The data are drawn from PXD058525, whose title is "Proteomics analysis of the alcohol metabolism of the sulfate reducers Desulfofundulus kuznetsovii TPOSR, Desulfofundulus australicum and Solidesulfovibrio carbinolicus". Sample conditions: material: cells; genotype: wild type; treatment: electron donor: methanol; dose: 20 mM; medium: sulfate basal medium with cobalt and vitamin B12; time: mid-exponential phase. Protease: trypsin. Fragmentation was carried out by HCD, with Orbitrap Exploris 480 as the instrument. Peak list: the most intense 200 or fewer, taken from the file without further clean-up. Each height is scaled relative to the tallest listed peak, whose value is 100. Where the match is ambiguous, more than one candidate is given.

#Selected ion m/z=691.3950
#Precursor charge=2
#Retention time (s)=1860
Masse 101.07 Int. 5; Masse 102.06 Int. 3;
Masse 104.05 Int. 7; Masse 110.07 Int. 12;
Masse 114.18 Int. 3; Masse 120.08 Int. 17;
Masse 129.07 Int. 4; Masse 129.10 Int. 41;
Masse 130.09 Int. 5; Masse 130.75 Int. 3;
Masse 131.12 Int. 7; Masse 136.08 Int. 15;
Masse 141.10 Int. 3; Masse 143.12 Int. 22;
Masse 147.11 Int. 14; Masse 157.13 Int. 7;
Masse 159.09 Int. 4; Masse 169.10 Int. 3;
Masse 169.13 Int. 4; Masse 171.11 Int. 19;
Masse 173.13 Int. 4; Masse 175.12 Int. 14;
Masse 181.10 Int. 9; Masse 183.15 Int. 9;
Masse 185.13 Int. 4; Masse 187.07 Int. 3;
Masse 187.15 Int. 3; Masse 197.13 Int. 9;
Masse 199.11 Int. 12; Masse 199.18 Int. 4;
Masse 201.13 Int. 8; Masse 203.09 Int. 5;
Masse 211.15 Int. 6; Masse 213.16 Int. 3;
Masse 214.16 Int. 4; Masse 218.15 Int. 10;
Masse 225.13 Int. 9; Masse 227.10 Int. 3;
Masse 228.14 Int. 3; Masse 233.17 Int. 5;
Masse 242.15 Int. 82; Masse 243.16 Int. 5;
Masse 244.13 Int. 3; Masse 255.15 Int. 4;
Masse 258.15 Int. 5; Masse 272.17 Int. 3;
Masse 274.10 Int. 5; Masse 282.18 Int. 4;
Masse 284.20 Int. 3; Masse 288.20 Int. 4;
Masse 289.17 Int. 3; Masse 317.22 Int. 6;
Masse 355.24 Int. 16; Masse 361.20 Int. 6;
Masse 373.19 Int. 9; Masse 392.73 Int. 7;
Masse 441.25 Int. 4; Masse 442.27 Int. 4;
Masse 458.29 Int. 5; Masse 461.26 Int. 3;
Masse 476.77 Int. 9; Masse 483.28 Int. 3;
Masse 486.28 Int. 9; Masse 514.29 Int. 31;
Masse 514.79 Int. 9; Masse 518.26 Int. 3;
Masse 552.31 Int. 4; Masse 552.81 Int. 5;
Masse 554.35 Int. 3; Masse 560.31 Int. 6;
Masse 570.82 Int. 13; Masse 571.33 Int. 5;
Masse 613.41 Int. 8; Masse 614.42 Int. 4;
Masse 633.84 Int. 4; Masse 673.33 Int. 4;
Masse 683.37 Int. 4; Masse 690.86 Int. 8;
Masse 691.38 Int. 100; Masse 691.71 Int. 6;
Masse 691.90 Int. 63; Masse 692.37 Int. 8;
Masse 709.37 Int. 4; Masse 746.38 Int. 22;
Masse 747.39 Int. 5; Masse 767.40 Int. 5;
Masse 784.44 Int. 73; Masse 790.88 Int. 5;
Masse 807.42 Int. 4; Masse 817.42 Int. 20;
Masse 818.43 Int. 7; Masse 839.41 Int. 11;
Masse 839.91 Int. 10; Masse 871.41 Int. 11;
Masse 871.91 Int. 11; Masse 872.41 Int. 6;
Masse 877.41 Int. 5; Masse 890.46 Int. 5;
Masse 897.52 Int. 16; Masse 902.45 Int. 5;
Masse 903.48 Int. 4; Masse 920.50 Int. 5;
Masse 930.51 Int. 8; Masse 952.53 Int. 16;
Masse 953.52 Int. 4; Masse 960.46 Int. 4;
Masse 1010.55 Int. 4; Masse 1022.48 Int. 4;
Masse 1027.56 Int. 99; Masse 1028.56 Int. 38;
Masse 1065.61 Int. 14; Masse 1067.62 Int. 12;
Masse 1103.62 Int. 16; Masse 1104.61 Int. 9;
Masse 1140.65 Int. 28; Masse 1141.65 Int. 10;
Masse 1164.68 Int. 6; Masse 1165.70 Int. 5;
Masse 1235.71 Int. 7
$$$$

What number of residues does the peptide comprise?
Residues: 14.

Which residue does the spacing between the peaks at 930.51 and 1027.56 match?
The spacing of 97.05 matches proline (P), whose residue mass is 97.05.

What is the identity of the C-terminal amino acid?
Arginine (R)

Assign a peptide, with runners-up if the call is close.
IQLPLAGEVTAGGR [99%]

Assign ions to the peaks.
101.07 is immonium Q | 102.06 is immonium E | 175.12 is y(1) | 214.16 is a(2) | 225.13 is b(2)-17 | 242.15 is b(2) | 243.16 is b(2) isotope | 282.18 is internal PLA | 289.17 is y(3) | 355.24 is b(3) | 514.29 is y(11)^2 | 514.79 is y(11)^2 isotope | 560.31 is y(6) | 570.82 is y(12)^2 | 746.38 is y(8) | 747.39 is y(8) isotope | 817.42 is y(9) | 818.43 is y(9) isotope | 930.51 is y(10) | 1027.56 is y(11) | 1028.56 is y(11) isotope | 1140.65 is y(12) | 1141.65 is y(12) isotope

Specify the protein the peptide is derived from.
Polysaccharide biosynthesis protein (C3Y92_18945, A0A4V0YRB3, Solidesulfovibrio carbinolicus), residues 83 to 96.

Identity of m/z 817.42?
That peak, m/z 817.42, is y(9): the last 9 residues (AGEVTAGGR), charge 1+.